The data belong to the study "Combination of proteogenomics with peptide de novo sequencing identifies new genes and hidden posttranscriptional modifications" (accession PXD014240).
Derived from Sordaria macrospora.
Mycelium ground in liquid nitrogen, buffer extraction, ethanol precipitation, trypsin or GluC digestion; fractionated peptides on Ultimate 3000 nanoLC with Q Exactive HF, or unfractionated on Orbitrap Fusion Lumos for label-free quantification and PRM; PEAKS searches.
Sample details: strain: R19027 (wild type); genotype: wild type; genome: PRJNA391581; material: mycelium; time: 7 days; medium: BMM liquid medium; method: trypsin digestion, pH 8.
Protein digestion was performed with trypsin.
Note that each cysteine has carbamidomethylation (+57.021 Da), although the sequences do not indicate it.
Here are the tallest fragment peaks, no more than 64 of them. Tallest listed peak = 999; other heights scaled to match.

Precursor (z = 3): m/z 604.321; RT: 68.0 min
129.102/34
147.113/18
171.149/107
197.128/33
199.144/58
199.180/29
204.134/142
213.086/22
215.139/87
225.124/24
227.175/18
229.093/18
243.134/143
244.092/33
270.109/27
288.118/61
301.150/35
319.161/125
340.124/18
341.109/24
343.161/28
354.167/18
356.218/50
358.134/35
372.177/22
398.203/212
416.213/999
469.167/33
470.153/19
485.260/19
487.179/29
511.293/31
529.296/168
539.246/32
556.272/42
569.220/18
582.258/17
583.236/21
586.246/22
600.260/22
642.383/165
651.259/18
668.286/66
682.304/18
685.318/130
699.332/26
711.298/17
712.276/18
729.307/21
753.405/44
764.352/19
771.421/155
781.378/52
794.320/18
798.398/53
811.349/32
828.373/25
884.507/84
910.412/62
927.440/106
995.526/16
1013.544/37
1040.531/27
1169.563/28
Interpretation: VVENNELELEIIPN[Deamidated]GK
Probability correct: 99%
Molecular formula: C79H131N19O29; Theoretical neutral mass: 1809.9360 Da; Explained intensity: 86%; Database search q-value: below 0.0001; Taxon: Sordaria macrospora
Fragment assignments:
129.102/34 "y1-H2O"
147.113/18 "y1"
171.149/107 "a2"
197.128/33 "n/a"
199.144/58 "b2"
199.180/29 "int(II-CO)"
204.134/142 "y2"
213.086/22 "int(PN[Deamidated])"
215.139/87 "int(EL-CO)"
225.124/24 "int(EL-H2O)"
227.175/18 "int(II)"
229.093/18 "int(NN)"
243.134/143 "int(EL)"
244.092/33 "int(EN)"
270.109/27 "int(PN[Deamidated]G)"
288.118/61 "n/a"
301.150/35 "y3-H2O"
319.161/125 "y3"
340.124/18 "int(ENN-H2O)"
341.109/24 "n/a"
343.161/28 "int(VEN)"
354.167/18 "int(ELE-H2O)"
356.218/50 "int(LEL)"
358.134/35 "int(ENN)"
372.177/22 "int(ELE)"
398.203/212 "y4-H2O"
416.213/999 "y4"
469.167/33 "n/a"
470.153/19 "n/a"
485.260/19 "int(ELEL)"
487.179/29 "int(ENNE)"
511.293/31 "n/a"
529.296/168 "y5"
539.246/32 "b5-NH3"
556.272/42 "b5"
569.220/18 "n/a"
582.258/17 "n/a"
583.236/21 "n/a"
586.246/22 "n/a"
600.260/22 "n/a"
642.383/165 "y6"
651.259/18 "n/a"
668.286/66 "b6-NH3"
682.304/18 "n/a"
685.318/130 "b6"
699.332/26 "n/a"
711.298/17 "n/a"
712.276/18 "n/a"
729.307/21 "n/a"
753.405/44 "n/a"
764.352/19 "n/a"
771.421/155 "y7"
781.378/52 "b7-NH3"
794.320/18 "n/a"
798.398/53 "b7"
811.349/32 "n/a"
828.373/25 "n/a"
884.507/84 "y8"
910.412/62 "b8-NH3"
927.440/106 "b8"
995.526/16 "n/a"
1013.544/37 "y9"
1040.531/27 "b9"
1169.563/28 "b10"